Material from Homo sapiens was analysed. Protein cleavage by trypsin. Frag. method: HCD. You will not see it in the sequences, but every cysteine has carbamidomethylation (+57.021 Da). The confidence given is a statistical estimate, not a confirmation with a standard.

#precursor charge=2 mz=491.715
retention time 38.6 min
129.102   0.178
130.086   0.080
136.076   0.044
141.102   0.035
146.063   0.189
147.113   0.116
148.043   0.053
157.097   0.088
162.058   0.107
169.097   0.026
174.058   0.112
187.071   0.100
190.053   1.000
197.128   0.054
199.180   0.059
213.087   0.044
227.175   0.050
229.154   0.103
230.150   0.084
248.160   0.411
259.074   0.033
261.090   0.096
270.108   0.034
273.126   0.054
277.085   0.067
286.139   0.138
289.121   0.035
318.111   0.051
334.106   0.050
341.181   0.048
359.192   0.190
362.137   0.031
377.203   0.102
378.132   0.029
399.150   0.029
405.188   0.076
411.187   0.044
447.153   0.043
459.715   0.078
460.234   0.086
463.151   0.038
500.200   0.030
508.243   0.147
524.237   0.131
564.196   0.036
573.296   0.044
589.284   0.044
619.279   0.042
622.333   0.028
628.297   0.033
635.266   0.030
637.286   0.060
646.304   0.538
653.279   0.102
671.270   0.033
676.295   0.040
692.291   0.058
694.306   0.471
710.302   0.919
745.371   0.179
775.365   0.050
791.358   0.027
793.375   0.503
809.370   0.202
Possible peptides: {"[Acetyl]-M[Oxidation]VGEMETK": "possible, 60%", "[Acetyl]-MVGEM[Oxidation]ETK": "possible, 40%"}
Localization is not certain.
Protein: KH domain-containing RNA-binding protein QKI (QKI, Q96PU8)
Taxon: Homo sapiens
Explained peaks (best match): 147.11 = y1, 248.16 = y2, 377.20 = y3, 508.24 = y4, 637.29 = y5, 694.31 = y6, 793.38 = y7, 190.05 = b1, 289.12 = b2, 129.10 = y1-H2O, 130.09 = y1-NH3, 230.15 = y2-H2O, 359.19 = y3-H2O, 619.28 = y5-H2O, 676.30 = y6-H2O, 775.37 = y7-H2O, 411.19 = b4-CH4SO, 671.27 = b6-CH4SO, 162.06 = a1, 459.72 = p-CH4SO²⁺, 157.10 = internal VG, 187.07 = internal GE, 261.09 = internal EM, 286.14 = internal VGE, 318.11 = internal GEM, 362.14 = internal MET, 447.15 = internal GEME